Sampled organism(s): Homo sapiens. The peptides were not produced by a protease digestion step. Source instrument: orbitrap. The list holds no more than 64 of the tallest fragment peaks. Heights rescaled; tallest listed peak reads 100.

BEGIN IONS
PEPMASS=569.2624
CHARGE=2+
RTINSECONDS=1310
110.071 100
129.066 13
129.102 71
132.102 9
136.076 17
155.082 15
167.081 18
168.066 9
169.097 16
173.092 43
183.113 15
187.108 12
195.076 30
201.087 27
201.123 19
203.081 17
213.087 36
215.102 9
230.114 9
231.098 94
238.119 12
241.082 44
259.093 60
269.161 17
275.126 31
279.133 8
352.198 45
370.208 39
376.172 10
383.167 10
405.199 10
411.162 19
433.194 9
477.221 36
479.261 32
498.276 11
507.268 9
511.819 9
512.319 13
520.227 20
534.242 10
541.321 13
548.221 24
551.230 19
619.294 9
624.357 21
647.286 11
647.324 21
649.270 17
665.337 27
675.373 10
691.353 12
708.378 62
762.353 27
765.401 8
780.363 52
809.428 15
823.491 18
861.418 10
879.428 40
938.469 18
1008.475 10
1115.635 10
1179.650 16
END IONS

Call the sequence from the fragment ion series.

For precursor m/z 569.2624 and charge 2+: neutral mass 1136.510 Da.

y series read C-terminus first; origin at water plus a proton (19.018):
y1 132.102: +113.084 = L/I
y3 370.208: +238.106 = a mass that would fit H + T
y4 507.268: +137.060 = H
y6 665.337: +158.069 = a mass that would fit A + S, or G + T
y7 780.363: +115.026 = D
y8 879.428: +99.065 = V
y9 1008.475: +129.047 = E
Difference between MH+ and the last y ion: 129.04 = E

That gives EEVD<gap 158.069>H<gap 238.106>L; these steps do not settle the rest. Each L may be isoleucine.

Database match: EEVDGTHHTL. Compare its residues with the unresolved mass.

GT weighs 158.069, for the gap of 158.069.
HT weighs 238.107, for the gap of 238.106.
Calculated mass 1136.510 Da; observed 1136.510 Da.

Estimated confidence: firm
Peak assignments: y1 +L (132.102), y3 +HT (370.208), y4 +H (507.268), y6 +GT (665.337), y7 +D (780.363), y8 +V (879.428), y9 +E (1008.475), b2 +EE (259.093), y3-H2O (352.198), y6-H2O (647.324), y7-H2O (762.353), y8-H2O (861.418), b2-H2O (241.082), a2 (231.098), internal THH (376.172), internal DGTH (411.162), internal GTHH (433.194), internal THHT (477.221), imm H (110.071)